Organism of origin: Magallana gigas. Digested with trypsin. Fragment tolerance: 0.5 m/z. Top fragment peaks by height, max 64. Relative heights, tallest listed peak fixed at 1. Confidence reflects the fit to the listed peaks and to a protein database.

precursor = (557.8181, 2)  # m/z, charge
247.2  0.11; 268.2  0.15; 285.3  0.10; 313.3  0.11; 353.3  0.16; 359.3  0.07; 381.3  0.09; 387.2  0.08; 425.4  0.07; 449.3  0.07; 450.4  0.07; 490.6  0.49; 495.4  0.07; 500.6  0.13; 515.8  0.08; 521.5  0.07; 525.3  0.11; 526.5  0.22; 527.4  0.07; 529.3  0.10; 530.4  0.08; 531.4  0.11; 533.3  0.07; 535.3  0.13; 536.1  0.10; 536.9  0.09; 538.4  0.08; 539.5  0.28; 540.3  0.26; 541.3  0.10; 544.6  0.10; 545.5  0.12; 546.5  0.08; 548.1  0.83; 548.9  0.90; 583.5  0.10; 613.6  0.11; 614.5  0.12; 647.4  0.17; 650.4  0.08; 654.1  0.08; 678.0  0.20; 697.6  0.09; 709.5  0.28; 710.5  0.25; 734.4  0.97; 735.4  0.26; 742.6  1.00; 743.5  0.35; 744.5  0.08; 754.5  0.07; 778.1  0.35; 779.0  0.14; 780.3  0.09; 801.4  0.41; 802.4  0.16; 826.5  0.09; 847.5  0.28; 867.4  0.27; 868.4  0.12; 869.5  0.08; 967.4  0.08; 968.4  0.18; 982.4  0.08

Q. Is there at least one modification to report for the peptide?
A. Yes (carbamidomethylation on C6).

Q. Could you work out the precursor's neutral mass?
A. 1113.622 Da, obtained as 2 × (m/z − 1.00728).

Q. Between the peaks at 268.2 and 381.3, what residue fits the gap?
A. A difference of 113.1 is observed; it matches leucine or isoleucine (L/I), residue mass 113.1.

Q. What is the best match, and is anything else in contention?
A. GPLISC[Carbamidomethyl]QLVK
ID confidence: 99%

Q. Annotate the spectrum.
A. 268.2 b3+, 353.3 a4+, 359.3 y3+, 381.3 b4+, 529.3 y9++, 548.9 precursor-H2O++, 647.4 y5+, 734.4 y6+, 735.4 y6+ M+1, 847.5 y7+, 968.4 b9+

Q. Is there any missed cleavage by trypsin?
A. None were missed.